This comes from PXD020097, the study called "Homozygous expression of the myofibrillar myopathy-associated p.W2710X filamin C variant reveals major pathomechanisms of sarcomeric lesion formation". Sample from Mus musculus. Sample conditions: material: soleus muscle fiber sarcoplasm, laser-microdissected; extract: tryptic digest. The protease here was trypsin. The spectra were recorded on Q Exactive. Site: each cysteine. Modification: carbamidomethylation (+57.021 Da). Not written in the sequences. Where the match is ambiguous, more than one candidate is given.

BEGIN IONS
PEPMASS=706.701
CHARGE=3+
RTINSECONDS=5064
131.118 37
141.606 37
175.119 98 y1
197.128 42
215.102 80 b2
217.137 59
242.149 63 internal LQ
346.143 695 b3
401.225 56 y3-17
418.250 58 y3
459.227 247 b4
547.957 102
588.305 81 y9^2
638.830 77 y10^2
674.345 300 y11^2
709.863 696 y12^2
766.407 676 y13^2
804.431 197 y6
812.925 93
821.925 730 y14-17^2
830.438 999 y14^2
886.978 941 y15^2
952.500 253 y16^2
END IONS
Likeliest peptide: [+27.9949]-SVMLQIAATELEKEESRR
Estimated confidence: fairly confident, 85%
Modified residues: formylation on the N-terminus | Intensity explained: 94% | Protein's organism: Mus musculus | Observed mass: 2117.081 Da